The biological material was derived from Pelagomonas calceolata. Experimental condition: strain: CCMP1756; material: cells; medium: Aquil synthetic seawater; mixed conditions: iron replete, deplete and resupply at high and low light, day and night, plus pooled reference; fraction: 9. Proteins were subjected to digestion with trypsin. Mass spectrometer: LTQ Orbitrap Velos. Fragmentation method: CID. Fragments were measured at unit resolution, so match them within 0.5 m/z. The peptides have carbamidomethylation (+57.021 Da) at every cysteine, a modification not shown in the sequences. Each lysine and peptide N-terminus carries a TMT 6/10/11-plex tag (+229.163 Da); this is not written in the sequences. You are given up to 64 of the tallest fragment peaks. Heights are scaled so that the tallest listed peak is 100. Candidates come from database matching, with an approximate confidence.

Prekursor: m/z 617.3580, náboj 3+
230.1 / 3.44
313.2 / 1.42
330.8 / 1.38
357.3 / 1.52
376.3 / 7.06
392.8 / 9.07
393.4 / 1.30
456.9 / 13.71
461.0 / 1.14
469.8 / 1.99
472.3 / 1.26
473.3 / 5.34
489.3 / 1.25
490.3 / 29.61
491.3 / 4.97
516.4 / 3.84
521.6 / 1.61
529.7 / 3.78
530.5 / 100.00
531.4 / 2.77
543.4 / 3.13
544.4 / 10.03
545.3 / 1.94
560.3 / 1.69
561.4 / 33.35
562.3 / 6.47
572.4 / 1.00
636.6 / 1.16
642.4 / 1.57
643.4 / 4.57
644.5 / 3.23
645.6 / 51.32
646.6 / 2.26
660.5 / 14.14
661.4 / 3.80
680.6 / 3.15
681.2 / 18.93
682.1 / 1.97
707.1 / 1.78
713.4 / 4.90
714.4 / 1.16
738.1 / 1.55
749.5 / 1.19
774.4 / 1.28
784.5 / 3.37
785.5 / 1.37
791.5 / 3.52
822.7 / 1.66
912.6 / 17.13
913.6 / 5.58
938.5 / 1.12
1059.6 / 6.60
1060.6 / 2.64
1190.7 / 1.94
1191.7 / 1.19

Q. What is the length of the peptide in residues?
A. It has 13 residues.

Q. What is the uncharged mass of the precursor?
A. Evaluating 3 × (m/z − 1.00728) gives 1849.052 Da.

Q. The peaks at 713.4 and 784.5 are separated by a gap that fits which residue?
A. The gap is 71.1, which matches alanine (A), residue mass 71.0.

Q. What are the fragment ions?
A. y1 +K (376.3), y2 +N (490.3), y3 +A (561.4), y4 +V (660.5), y5 +M (791.5), b5 (713.4), b6 +A (784.5), b6(2+) (392.8), b7 +Q (912.6), b7(2+) (456.9), b8 +F (1059.6), b8(2+) (530.5), b9 +M (1190.7), b10(2+) +V (645.6), b11(2+) +A (681.2), y2-NH3 (473.3), y3-H2O (543.4), y3-NH3 (544.4), y4-NH3 (643.4), y2 isotope (491.3), y3-NH3 isotope (545.3), y3 isotope (562.3), y4 isotope (661.4), b5 isotope (714.4), b6 isotope (785.5), b7 isotope (913.6), b8 isotope (1060.6), b9 isotope (1191.7)

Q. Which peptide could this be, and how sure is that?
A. {"VVGDLAQFMVANK": "99%"}